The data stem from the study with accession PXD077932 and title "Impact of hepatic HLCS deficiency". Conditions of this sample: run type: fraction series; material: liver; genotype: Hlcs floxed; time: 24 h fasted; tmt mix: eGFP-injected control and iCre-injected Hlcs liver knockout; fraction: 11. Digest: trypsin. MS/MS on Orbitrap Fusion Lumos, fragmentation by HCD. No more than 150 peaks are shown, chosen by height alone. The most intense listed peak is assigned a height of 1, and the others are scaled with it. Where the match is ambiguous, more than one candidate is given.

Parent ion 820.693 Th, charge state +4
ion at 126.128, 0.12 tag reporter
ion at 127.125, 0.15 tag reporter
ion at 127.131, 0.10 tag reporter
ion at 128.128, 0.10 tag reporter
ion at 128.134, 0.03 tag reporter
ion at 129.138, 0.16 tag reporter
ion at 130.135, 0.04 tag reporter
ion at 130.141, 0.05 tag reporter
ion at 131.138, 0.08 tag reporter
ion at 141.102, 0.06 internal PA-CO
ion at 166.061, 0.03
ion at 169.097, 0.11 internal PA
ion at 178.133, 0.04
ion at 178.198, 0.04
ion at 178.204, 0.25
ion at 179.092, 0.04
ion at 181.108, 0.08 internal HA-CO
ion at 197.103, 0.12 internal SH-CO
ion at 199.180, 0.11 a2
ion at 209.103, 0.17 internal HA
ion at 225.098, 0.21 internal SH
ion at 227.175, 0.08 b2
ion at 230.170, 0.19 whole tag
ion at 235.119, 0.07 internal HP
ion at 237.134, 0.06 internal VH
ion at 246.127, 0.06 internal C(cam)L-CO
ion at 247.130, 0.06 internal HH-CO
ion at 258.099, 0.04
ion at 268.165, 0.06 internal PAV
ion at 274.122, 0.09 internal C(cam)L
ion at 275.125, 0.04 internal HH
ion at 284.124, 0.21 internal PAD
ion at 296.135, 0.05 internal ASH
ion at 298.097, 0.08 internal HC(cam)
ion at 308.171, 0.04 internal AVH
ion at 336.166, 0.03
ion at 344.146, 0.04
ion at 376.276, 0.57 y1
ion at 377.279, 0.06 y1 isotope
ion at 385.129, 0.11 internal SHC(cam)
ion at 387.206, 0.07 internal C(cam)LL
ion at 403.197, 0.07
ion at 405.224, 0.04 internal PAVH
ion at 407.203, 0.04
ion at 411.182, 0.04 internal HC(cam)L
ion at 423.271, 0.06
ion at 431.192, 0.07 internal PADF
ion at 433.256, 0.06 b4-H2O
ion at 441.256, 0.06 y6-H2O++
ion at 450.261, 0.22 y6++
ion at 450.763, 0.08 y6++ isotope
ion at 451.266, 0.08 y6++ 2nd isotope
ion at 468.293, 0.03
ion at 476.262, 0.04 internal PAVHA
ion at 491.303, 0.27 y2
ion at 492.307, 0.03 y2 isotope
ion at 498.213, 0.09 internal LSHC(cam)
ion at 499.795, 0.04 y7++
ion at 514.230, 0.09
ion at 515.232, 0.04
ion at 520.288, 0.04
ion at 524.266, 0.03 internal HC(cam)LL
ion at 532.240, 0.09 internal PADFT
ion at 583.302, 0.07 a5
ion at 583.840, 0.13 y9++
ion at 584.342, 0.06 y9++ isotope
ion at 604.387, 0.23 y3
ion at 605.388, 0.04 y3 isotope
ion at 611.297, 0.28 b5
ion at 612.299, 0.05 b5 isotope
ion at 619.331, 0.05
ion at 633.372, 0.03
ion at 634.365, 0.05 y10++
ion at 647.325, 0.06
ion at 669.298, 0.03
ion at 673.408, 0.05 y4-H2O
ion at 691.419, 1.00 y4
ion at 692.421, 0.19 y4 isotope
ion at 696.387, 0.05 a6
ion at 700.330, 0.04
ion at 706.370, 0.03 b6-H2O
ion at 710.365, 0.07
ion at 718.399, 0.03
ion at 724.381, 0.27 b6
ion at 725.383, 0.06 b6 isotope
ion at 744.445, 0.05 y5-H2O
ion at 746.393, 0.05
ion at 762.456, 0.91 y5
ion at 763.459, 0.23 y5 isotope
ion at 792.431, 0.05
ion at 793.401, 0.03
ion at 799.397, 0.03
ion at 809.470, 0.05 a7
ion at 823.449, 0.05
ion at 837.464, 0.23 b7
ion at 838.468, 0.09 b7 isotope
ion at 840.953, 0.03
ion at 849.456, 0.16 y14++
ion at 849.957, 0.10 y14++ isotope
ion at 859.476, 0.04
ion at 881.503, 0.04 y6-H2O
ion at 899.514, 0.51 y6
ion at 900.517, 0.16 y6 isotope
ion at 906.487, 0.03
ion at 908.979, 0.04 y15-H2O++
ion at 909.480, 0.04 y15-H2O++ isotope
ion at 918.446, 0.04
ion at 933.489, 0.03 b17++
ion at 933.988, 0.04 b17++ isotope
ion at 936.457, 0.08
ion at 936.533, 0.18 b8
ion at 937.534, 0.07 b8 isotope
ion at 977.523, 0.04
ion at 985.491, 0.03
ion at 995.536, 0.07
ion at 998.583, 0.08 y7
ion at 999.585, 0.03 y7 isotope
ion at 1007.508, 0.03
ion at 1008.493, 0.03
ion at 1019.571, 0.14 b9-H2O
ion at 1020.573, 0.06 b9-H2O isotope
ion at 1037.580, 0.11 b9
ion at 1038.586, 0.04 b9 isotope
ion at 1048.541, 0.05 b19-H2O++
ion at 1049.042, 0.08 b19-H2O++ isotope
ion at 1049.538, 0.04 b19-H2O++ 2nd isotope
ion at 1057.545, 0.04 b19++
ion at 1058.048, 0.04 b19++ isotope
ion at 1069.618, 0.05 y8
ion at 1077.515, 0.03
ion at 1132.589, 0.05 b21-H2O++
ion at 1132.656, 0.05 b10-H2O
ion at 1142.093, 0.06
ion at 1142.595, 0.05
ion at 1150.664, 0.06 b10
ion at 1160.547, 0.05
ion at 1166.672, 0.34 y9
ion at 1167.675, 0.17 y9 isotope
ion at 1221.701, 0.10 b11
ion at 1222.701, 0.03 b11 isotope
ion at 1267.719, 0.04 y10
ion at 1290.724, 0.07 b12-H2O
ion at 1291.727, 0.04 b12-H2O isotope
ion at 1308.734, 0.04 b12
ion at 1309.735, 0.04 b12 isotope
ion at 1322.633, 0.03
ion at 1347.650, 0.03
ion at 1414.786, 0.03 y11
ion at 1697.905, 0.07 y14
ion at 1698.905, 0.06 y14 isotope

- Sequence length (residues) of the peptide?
  28 amino acid residues.

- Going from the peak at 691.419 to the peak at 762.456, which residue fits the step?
  For a gap of 71.037, the match is alanine (A), with residue mass 71.037.

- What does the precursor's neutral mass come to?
  The value is 3278.743 Da, the product of (m/z − 1.00728) and 4.

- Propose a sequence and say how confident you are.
  LLSHC(cam)LLVTLASHHPADFTPAVHASLDK(tmt) [99%]

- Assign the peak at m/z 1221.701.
  Peak m/z 1221.701 -> b11: the first 11 residues (LLSHCLLVTLA), charge 1+.

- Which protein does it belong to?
  Hemoglobin subunit alpha (Hba, P01942), residues 101 to 128; the same sequence is also encoded elsewhere (other genes: 5).